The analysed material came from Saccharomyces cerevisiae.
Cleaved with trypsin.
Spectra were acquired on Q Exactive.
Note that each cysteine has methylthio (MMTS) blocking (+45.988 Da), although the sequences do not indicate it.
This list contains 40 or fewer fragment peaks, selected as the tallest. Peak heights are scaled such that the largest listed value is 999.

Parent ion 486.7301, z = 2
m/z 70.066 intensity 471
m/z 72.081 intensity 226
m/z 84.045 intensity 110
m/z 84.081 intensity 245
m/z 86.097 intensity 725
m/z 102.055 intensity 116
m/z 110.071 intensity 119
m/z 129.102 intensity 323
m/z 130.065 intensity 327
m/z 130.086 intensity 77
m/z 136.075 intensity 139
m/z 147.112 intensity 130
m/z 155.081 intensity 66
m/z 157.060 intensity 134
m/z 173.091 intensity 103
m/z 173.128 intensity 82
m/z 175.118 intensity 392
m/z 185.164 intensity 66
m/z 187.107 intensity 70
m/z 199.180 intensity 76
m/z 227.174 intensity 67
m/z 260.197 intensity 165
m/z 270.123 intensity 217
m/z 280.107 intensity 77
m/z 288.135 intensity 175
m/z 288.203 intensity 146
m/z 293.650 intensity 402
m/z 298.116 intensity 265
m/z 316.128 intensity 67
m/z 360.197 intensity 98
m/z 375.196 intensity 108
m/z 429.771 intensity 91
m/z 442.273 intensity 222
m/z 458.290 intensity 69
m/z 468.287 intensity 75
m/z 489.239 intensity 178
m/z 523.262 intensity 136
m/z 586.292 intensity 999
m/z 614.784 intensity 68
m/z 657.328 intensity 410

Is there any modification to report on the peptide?
No modifications to list.

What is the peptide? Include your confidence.
EWAPNAER
Estimated confidence: very strong

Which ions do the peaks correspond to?
ion	m/z
immonium P	70.066
immonium E-H2O	84.045
a1	102.055
y1	175.118
a2	288.135
y5++	293.650
b2-H2O	298.116
b2	316.128
y3	375.196
y4	489.239
y5	586.292
y6	657.328

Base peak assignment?
m/z 586.292: y5, the last 5 residues (PNAER), charge 1+.

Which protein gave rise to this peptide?
1,4-alpha-glucan-branching enzyme (GLC3, P32775), residues 77 to 84.